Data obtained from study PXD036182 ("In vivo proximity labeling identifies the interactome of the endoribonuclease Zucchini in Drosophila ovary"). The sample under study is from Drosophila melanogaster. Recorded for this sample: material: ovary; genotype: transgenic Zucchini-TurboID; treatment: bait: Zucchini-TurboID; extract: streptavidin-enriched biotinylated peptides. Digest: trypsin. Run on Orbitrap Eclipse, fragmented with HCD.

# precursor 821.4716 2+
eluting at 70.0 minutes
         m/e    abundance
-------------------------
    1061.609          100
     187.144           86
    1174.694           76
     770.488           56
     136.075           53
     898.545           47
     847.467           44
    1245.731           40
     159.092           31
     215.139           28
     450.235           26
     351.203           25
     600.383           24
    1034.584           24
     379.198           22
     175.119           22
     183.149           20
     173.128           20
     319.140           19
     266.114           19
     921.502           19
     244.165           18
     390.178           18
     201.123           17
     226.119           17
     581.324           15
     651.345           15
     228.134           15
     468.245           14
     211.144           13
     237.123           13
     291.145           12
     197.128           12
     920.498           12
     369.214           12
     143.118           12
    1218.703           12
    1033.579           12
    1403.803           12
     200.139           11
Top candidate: EGPLALYQGIGAALLR (high)
Mods: none | Molecular formula: C75H124N20O21 | Theoretical neutral mass: 1640.9250 Da | Error: +2.2 ppm | Matched intensity: 53% | Backbone bonds with an ion: 7 of 15 | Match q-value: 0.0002 | Protein: Mitochondrial 2-oxoglutarate/malate carrier protein (Dmel\CG1907, Q9VAJ9) | Position in protein: 71-86 | Protein's organism: Drosophila melanogaster | Order not shown by the fragments: E1-L4, G9-I10, G11-L15
Peak assignments:
1061.61: y10
1174.69: y11
770.49: y8
136.08: imm Y
898.55: y9
1245.73: y12
450.24: b5-H2O
600.38: y6
379.20: b4-H2O
175.12: y1
183.15: internal PL-CO
266.11: b3-H2O
581.32: b6
228.13: internal GIG
468.25: b5
211.14: internal PL